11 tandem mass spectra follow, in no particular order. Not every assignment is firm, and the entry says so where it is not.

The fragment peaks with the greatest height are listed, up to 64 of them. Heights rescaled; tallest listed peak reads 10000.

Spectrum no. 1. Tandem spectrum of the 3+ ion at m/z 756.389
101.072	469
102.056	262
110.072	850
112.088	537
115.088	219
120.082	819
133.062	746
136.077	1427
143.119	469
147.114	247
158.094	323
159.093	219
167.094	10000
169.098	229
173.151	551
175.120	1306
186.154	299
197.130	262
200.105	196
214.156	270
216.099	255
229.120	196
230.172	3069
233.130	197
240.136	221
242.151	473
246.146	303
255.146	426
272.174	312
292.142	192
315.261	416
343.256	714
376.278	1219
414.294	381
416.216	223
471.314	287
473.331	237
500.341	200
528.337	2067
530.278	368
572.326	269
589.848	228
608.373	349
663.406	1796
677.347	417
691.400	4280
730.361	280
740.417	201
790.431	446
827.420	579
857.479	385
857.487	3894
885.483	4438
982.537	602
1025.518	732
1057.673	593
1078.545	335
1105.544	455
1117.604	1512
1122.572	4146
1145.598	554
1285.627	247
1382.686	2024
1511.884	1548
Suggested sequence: [TMT6plex]-IANYH[Carbamidomethyl]PYPPTPWNASPR (90%)
Peak labels: [(885.48, "b5"), (691.40, "b4"), (1122.57, "y10"), (857.49, "a5"), (230.17, "cleaved tag"), (528.34, "b3"), (1382.69, "y12"), (663.41, "a4"), (1117.60, "a7"), (136.08, "Imm-Y"), (175.12, "y1"), (110.07, "Imm-H"), (1025.52, "y9"), (343.26, "b1"), (982.54, "b6"), (827.42, "y7"), (1145.60, "b7"), (112.09, "Imm-R-NH3"), (1105.54, "y10-NH3"), (255.15, "y2-NH3"), (315.26, "a1"), (414.29, "b2"), (158.09, "y1-NH3"), (272.17, "y2"), (730.36, "y6"), (1285.63, "y11"), (159.09, "Imm-W"), (500.34, "a3"), (292.14, "int. H[Carbamidomethyl]P")]

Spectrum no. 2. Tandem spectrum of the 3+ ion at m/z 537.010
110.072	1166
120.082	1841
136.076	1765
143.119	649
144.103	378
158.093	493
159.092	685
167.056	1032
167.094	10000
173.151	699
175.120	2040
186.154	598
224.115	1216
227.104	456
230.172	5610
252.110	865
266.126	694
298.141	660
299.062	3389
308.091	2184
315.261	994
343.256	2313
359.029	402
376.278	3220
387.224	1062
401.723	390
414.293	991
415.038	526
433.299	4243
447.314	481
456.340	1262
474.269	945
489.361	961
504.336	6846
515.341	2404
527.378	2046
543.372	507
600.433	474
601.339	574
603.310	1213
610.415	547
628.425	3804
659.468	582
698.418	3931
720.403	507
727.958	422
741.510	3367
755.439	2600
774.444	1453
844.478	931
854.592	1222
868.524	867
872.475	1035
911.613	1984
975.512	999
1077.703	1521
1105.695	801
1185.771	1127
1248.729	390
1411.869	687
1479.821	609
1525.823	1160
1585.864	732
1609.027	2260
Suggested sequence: [TMT6plex]-LATLLLGH[Carbamidomethyl]AGK[TMT6plex] (90%)
Peak labels: [(504.34, "y3"), (230.17, "cleaved tag"), (433.30, "y2"), (698.42, "y4"), (628.43, "b4"), (741.51, "b5"), (376.28, "y1"), (755.44, "y5"), (515.34, "b3"), (343.26, "b1"), (1609.03, "prec"), (911.61, "b7"), (1077.70, "a8"), (854.59, "b6"), (224.12, "int. GH[Carbamidomethyl]-CO"), (110.07, "Imm-H"), (315.26, "a1"), (414.29, "b2"), (868.52, "y6"), (252.11, "int. GH[Carbamidomethyl]"), (1105.70, "b8"), (266.13, "int. H[Carbamidomethyl]A"), (610.42, "b4-H2O"), (600.43, "a4")]

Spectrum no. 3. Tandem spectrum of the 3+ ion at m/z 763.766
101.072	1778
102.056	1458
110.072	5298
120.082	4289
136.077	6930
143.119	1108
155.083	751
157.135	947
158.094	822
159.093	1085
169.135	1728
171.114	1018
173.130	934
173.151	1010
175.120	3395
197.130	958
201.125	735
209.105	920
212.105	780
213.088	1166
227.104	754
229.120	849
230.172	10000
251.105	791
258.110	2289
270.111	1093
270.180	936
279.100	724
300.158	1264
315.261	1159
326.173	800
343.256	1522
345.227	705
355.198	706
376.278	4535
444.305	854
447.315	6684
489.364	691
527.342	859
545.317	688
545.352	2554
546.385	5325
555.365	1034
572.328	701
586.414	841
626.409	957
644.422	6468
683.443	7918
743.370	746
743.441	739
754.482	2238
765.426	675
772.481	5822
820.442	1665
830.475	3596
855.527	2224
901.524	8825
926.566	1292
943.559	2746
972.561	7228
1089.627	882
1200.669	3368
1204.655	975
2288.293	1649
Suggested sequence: [TMT6plex]-ITTVQQ[Deamidated]AIDYATAHVK[TMT6plex]A (99%)
Peak labels: [(230.17, "cleaved tag"), (901.52, "b6"), (683.44, "y4"), (972.56, "b7"), (136.08, "Imm-Y"), (447.32, "y2"), (644.42, "b4"), (772.48, "b5"), (546.39, "y3"), (110.07, "Imm-H"), (1200.67, "b9"), (545.35, "b3"), (258.11, "int. QQ[Deamidated]"), (754.48, "y5"), (855.53, "y6"), (101.07, "Imm-Q"), (343.26, "b1"), (926.57, "y7"), (300.16, "int. AID"), (315.26, "a1"), (1204.66, "y9"), (626.41, "b4-H2O"), (173.13, "int. TV-CO"), (209.11, "int. AH"), (1089.63, "y8"), (527.34, "b3-H2O"), (444.31, "b2"), (229.12, "int. ID"), (251.11, "int. DY-CO"), (201.13, "int. TV"), (279.10, "int. DY"), (545.32, "y8++")]

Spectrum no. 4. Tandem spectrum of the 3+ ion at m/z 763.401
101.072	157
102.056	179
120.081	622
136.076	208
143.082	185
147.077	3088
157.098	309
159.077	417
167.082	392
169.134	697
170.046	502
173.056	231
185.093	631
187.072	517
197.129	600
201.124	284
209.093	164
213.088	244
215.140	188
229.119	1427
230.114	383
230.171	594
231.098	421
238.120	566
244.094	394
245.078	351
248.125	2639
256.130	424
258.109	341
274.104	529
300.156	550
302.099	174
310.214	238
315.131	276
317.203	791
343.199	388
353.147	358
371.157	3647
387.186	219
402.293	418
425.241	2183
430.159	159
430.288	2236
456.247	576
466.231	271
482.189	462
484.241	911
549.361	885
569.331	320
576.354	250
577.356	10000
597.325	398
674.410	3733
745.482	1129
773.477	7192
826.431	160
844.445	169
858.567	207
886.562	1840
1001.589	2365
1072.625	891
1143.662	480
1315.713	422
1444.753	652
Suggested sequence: [TMT6plex]-SLFPVIDAAGDEPSADLLTQ (50%); [TMT6plex]-SIFPVIDAAGDEPSADLLTQ (50%)
Peak labels (first sequence): [(577.36, "b3"), (773.48, "b5"), (674.41, "b4"), (371.16, "int. PSAD"), (147.08, "y1"), (248.13, "y2"), (1001.59, "b7"), (430.29, "b2"), (425.24, "int. PVID"), (886.56, "b6"), (229.12, "int. ID"), (745.48, "a5"), (484.24, "int. PSADL"), (1072.63, "b8"), (549.36, "a3"), (317.20, "b1"), (169.13, "int. PV-CO"), (1444.75, "b12"), (185.09, "int. PS"), (120.08, "Imm-F"), (197.13, "int. PV"), (230.17, "cleaved tag"), (238.12, "int. PSA-H2O"), (300.16, "int. IDA"), (274.10, "int. SAD"), (187.07, "int. DA"), (1143.66, "b9"), (256.13, "int. PSA"), (1315.71, "b11"), (231.10, "y2-NH3"), (402.29, "a2"), (159.08, "int. SA"), (597.33, "int. PSADLL"), (244.09, "int. AGD"), (167.08, "int. PS-H2O"), (343.20, "y3-H2O"), (230.11, "y2-H2O"), (245.08, "int. DE"), (258.11, "int. DAA"), (157.10, "int. PS-CO"), (201.12, "int. ID-CO"), (315.13, "int. DAAG"), (310.21, "int. PVI"), (173.06, "int. GD"), (387.19, "int. SADL"), (858.57, "a6"), (215.14, "int. LT"), (143.08, "int. AA"), (102.06, "Imm-E"), (302.10, "int. GDE"), (844.45, "y8"), (826.43, "y8-H2O"), (101.07, "Imm-Q")]

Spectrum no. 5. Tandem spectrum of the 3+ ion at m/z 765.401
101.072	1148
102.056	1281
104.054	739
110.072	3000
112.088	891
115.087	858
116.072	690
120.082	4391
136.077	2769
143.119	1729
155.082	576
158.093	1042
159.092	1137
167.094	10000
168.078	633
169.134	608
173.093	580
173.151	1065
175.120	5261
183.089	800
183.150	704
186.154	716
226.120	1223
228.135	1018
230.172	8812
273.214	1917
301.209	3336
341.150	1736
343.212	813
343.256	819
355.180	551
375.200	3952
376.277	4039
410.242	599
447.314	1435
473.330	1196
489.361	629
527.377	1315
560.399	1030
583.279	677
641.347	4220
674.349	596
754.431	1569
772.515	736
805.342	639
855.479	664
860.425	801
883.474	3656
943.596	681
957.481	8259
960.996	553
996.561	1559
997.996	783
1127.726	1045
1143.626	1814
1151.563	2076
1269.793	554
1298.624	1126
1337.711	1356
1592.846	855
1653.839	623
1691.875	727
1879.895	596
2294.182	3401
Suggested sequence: [TMT6plex]-APQDLELFH[Carbamidomethyl]PWALDAER (90%)
Peak labels: [(230.17, "cleaved tag"), (957.48, "y8"), (175.12, "y1"), (120.08, "Imm-F"), (641.35, "b4"), (375.20, "y3"), (883.47, "b6"), (2294.18, "prec"), (301.21, "b1"), (110.07, "Imm-H"), (1151.56, "y9"), (273.21, "a1"), (1143.63, "b8"), (754.43, "b5"), (996.56, "b7"), (1337.71, "b9"), (102.06, "Imm-E"), (226.12, "int. PQ"), (101.07, "Imm-Q"), (159.09, "Imm-W"), (1298.62, "y10"), (158.09, "y1-NH3"), (112.09, "Imm-R-NH3"), (860.43, "y7"), (1691.88, "b12"), (855.48, "a6"), (1653.84, "y13"), (1879.90, "y15-NH3"), (674.35, "y6"), (355.18, "int. PWA")]

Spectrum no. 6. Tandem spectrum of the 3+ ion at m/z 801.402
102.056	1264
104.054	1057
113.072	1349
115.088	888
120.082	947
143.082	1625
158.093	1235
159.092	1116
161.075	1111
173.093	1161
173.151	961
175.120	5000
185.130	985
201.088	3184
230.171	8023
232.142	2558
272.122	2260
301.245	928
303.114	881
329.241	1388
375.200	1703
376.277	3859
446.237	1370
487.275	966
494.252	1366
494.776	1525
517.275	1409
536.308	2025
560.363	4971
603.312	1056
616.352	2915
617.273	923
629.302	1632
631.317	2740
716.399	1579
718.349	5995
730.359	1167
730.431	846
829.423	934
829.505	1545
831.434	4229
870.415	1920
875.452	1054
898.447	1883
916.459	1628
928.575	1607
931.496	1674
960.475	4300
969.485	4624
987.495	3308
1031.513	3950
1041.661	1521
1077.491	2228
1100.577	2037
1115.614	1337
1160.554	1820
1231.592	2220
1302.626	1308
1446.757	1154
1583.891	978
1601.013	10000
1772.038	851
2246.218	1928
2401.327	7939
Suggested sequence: [TMT6plex]-NC[Carbamidomethyl]VIMDDMIDTGGTLC[Carbamidomethyl]K[TMT6plex] isolated at M+1 (45%); [TMT6plex]-GTLEDQVTGQEEVRNAEAAR (25%)
Peak labels (first sequence): [(230.17, "cleaved tag"), (376.28, "y1"), (1077.49, "b7"), (536.31, "y2"), (716.40, "b4"), (104.05, "Imm-M"), (603.31, "b3"), (829.42, "b5-H2O")]

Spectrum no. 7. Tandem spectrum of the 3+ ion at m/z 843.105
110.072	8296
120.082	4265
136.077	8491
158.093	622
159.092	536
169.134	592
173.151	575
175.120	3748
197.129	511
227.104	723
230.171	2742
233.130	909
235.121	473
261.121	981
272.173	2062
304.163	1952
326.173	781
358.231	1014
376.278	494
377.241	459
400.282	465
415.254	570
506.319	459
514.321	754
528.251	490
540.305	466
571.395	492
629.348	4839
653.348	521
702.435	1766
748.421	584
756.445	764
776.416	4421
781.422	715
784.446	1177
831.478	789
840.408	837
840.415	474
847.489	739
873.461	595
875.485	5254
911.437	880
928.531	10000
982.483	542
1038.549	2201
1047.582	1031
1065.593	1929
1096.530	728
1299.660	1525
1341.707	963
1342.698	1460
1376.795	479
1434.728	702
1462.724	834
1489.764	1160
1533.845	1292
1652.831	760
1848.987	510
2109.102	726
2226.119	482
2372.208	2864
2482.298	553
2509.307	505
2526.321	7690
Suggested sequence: [TMT6plex]-QGVDFVYFGGYHPEMGLLLR (99%)
Peak labels: [(928.53, "y8"), (136.08, "Imm-Y"), (110.07, "Imm-H"), (875.49, "b6"), (629.35, "b4"), (776.42, "b5"), (120.08, "Imm-F"), (175.12, "y1"), (230.17, "cleaved tag"), (1038.55, "b7"), (1065.59, "y9"), (702.44, "y6"), (1299.66, "b10"), (1342.70, "y12"), (1489.76, "y13"), (1047.58, "y9-H2O"), (358.23, "b1"), (840.41, "b13-NH3++"), (1462.72, "b11"), (831.48, "y7"), (1652.83, "y14"), (514.32, "b3"), (847.49, "a6"), (227.10, "int. PE"), (1434.73, "a11"), (158.09, "y1-NH3"), (748.42, "a5"), (415.25, "b2"), (571.40, "y5"), (528.25, "int. PEMGL"), (235.12, "int. HP")]

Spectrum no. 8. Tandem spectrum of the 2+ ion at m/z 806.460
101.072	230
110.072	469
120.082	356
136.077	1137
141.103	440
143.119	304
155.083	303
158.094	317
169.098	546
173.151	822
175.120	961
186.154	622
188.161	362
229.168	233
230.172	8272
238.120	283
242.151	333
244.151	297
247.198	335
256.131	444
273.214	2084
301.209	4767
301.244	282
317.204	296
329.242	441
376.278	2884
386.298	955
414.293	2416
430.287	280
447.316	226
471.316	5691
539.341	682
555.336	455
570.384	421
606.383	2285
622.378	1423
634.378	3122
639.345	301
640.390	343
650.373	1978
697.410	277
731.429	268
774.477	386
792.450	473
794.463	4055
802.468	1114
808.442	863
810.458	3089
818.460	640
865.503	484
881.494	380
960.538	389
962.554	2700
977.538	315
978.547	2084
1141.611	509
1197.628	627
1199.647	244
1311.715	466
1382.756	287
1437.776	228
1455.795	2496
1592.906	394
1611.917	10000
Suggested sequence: [TMT6plex]-ALGYPAP[Oxidation]GTYK[TMT6plex] (75%)
Peak labels: [(1611.92, "prec"), (230.17, "cleaved tag"), (471.32, "b3"), (301.21, "b1"), (634.38, "b4"), (810.46, "y5"), (376.28, "y1"), (414.29, "b2"), (606.38, "a4"), (273.21, "a1"), (978.55, "y7"), (622.38, "y3-H2O"), (136.08, "Imm-Y"), (802.47, "b6"), (386.30, "a2"), (539.34, "y2"), (169.10, "int. PA"), (1141.61, "y8"), (792.45, "y5-H2O"), (1311.72, "y10"), (141.10, "int. PA-CO"), (960.54, "y7-H2O"), (774.48, "a6"), (881.49, "y6"), (640.39, "y3"), (697.41, "y4"), (731.43, "b5")]

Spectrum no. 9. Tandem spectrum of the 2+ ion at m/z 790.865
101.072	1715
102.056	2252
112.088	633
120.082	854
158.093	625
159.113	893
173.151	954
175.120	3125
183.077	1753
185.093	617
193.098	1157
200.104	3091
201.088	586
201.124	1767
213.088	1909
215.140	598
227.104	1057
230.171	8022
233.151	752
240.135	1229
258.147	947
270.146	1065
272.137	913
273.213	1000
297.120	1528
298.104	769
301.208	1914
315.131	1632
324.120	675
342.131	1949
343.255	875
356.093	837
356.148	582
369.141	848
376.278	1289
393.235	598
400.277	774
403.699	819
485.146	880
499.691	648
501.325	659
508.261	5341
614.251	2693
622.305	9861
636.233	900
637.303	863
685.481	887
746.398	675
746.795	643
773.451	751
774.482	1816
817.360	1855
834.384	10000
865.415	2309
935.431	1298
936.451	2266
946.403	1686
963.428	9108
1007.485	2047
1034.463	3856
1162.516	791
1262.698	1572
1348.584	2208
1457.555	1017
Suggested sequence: [TMT6plex]-YDNPDEAQADIT (99%)
Peak labels: [(834.38, "b5"), (622.31, "b3"), (963.43, "b6"), (230.17, "cleaved tag"), (508.26, "b2"), (1034.46, "b7"), (200.10, "int. AQ"), (102.06, "y1-H2O"), (1348.58, "b10"), (342.13, "int. PDE"), (213.09, "int. PD"), (817.36, "b5-NH3"), (183.08, "int. EA-H2O"), (101.07, "Imm-Q"), (946.40, "b6-NH3"), (315.13, "int. QAD"), (935.43, "a6"), (1162.52, "b8"), (233.15, "y2"), (324.12, "int. PDE-H2O"), (185.09, "int. PD-CO"), (215.14, "y2-H2O"), (393.24, "b1"), (201.09, "int. EA")]

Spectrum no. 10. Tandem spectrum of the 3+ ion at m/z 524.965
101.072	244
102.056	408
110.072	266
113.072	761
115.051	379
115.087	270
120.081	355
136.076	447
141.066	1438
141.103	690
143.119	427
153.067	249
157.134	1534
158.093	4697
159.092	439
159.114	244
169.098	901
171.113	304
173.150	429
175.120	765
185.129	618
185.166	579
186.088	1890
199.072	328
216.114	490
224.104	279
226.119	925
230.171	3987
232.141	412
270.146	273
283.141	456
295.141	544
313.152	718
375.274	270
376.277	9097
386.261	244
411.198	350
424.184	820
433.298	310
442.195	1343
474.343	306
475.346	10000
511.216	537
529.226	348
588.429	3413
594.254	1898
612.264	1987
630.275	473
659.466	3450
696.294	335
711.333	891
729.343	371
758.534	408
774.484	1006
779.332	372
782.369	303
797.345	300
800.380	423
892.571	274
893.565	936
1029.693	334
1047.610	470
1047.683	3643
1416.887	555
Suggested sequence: NAPAGSESTVAIVK[TMT6plex] (99%)
Peak labels: [(475.35, "y2"), (376.28, "y1"), (158.09, "a2"), (230.17, "cleaved tag"), (659.47, "y4"), (588.43, "y3"), (186.09, "b2"), (157.13, "int. AI-CO"), (442.20, "int. PAGSE"), (226.12, "int. PAG"), (169.10, "int. AP"), (313.15, "int. PAGS"), (141.10, "int. AP-CO"), (185.13, "int. AI"), (283.14, "b3"), (143.12, "int. VA-CO"), (102.06, "Imm-E"), (758.53, "y5"), (411.20, "b5"), (529.23, "int. PAGSES"), (696.29, "b8-H2O"), (171.11, "int. VA"), (797.35, "b9-H2O")]

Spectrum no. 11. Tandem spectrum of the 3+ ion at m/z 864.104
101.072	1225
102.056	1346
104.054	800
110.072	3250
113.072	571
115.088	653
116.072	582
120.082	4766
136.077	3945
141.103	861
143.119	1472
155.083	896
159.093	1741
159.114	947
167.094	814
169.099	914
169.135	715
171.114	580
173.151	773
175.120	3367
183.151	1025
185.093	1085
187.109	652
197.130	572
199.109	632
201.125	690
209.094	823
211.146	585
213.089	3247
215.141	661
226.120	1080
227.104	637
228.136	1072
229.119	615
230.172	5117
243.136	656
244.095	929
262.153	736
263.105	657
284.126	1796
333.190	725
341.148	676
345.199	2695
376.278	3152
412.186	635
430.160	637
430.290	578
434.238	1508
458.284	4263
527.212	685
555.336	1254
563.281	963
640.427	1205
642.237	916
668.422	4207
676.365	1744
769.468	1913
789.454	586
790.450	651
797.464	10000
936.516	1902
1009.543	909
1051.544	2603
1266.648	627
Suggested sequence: [TMT6plex]-DLPLEPDAGADDVDFILETASR isolated at M+2 (99%)
Peak labels: [(797.46, "b5"), (230.17, "cleaved tag"), (120.08, "Imm-F"), (458.28, "b2"), (668.42, "b4"), (175.12, "y1"), (213.09, "int. PD"), (345.20, "b1"), (1051.54, "y9"), (769.47, "a5"), (936.52, "y8"), (284.13, "int. PDA"), (676.37, "y6"), (434.24, "y4"), (102.06, "Imm-E"), (555.34, "b3"), (640.43, "a4"), (185.09, "int. PD-CO"), (183.15, "int. LP-CO"), (563.28, "y5"), (244.10, "int. DAG"), (1009.54, "b7"), (209.09, "int. EP-H2O"), (262.15, "y2"), (333.19, "y3"), (527.21, "int. PDAGAD"), (341.15, "int. PDAG"), (215.14, "int. LE-CO"), (263.11, "int. DF"), (243.14, "int. LE"), (790.45, "y7 M+1"), (227.10, "int. EP"), (412.19, "int. PDAGA"), (199.11, "int. EP-CO"), (789.45, "y7"), (211.15, "int. LP"), (430.29, "a2")]

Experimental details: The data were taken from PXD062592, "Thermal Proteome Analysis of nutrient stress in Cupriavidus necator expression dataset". Source organism: Cupriavidus necator H16. The study examines how Cupriavidus necator H16 responds to nitrogen limitation, which induces PHA bioplastic production. Cells were grown 48 h in minimal gluconate medium with full or limited ammonium. They were compared by expression proteomics and by TMT-labelled thermal proteome profiling of intact cells across a heat gradient. The digest was prepared with trypsin. The instrument in this experiment was Q Exactive. The software merged each recognised isotope cluster into one peak at charge 1.